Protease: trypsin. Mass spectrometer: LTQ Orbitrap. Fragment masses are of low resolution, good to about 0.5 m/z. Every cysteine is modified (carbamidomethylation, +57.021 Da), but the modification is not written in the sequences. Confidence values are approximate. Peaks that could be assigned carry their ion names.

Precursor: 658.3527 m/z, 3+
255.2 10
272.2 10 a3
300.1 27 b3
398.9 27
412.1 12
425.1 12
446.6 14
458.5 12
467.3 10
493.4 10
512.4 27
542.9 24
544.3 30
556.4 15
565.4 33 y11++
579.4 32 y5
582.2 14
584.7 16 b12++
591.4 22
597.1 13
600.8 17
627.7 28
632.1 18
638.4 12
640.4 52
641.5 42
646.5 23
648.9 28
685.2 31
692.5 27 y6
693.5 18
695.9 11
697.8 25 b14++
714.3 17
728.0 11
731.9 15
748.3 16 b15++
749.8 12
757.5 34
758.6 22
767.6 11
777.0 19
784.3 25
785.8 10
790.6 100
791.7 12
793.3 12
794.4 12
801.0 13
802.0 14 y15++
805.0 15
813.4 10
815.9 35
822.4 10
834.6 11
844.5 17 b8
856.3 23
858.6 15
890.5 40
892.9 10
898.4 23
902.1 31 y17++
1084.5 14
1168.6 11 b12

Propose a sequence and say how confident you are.
VAEAEDKTPGGLLLTETTK (99%)